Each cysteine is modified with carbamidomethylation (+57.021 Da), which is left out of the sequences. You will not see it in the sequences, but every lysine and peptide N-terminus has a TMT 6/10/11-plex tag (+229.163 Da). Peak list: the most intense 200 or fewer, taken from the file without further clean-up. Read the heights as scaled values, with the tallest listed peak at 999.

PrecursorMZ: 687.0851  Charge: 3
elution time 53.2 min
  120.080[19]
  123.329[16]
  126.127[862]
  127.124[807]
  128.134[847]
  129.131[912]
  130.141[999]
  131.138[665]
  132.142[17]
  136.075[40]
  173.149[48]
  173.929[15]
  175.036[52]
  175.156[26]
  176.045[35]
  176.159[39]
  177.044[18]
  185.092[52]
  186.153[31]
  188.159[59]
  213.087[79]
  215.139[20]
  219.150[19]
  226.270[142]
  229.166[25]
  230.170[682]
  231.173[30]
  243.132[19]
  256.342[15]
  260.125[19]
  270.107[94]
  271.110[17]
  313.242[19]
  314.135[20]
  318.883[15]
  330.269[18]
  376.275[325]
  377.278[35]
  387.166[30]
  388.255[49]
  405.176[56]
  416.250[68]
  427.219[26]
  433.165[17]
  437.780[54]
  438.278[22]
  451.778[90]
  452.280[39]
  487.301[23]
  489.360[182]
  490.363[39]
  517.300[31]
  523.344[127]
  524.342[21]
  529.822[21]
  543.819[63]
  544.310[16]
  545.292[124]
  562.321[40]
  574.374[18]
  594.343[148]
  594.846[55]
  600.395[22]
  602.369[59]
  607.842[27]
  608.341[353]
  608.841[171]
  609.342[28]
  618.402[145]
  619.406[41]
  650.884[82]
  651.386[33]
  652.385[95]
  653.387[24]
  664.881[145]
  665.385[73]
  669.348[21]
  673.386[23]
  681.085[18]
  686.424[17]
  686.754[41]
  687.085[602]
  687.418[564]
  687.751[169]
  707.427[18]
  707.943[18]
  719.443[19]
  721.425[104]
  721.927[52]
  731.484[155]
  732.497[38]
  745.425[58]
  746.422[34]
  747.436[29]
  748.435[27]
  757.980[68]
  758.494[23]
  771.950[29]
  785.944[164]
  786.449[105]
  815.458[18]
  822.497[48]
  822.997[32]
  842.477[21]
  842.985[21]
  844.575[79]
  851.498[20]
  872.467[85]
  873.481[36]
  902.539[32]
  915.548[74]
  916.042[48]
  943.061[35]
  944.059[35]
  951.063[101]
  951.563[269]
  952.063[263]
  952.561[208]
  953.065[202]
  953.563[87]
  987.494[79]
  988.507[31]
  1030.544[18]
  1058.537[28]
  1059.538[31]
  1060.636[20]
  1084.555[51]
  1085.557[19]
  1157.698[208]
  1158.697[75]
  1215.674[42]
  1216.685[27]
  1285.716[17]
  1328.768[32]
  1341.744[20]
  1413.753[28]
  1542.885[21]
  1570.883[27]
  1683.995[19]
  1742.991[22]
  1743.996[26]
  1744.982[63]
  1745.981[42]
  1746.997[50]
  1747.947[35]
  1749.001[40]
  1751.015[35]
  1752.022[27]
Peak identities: 126.127 = reporter | 127.124 = reporter | 128.134 = reporter | 129.131 = reporter | 130.141 = reporter | 131.138 = reporter | 132.142 = reporter M+1 | 185.092 = internal-PS | 215.139 = internal-EI-CO | 230.170 = whole tag | 231.173 = whole tag M+1 | 243.132 = internal-EI | 314.135 = internal-PSE | 376.275 = y1 | 377.278 = y1 M+1 | 388.255 = a1 | 416.250 = b1 | 427.219 = internal-PSEI | 451.778 = b3^2 | 452.280 = b3^2 M+1 | 487.301 = y6^2 | 489.360 = y2 | 490.363 = y2 M+1 | 517.300 = a2 | 543.819 = b5^2 | 545.292 = b2 | 600.395 = y3-H2O | 608.341 = b6^2 | 608.841 = b6^2 M+1 | 609.342 = b6^2 M+2 | 618.402 = y3 | 619.406 = y3 M+1 | 664.881 = b7^2 | 665.385 = b7^2 M+1 | 669.348 = internal-PSEILE | 681.085 = p-H2O^3 | 687.085 = p^3 | 687.418 = p^3 M+1 | 687.751 = p^3 M+2 | 721.425 = b8^2 | 721.927 = b8^2 M+1 | 731.484 = y4 | 757.980 = y9^2 | 785.944 = b9^2 | 786.449 = b9^2 M+1 | 822.497 = y10^2 | 822.997 = y10^2 M+1 | 842.477 = b10^2 | 842.985 = b10^2 M+1 | 844.575 = y5 | 902.539 = b3 | 1060.636 = y7 | 1157.698 = y8 | 1158.697 = y8 M+1 | 1215.674 = b6 | 1216.685 = b6 M+1 | 1328.768 = b7 | 1542.885 = a9 | 1570.883 = b9
Suggested sequence: WEKPSEILEIK, 0.99
PTMs: only the fixed ones
Chemical formula: C88[13C]12H162N17[15N]3O25
Theoretical neutral mass: 2058.2334 Da
Precursor mass error: +0.1 ppm
Explained intensity: 71%
Bond coverage: 10 of 10
Protein: Protein-L-histidine N-pros-methyltransferase (METTL9, Q9H1A3)
Organism: Homo sapiens
Precursor neutral mass: 2058.233 Da
Order not shown by the fragments: none

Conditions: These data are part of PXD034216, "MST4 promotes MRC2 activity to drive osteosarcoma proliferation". Species: Homo sapiens. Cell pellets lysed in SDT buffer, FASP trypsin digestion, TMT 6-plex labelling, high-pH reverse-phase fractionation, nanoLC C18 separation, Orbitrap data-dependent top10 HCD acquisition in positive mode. Conditions of this sample: strain: SaOS-2; material: osteosarcoma cells; tmt mix: MST4 overexpression and empty vector control, three replicates each. The digesting enzyme was trypsin. Acquisition details: instrument Orbitrap Fusion, fragmentation HCD.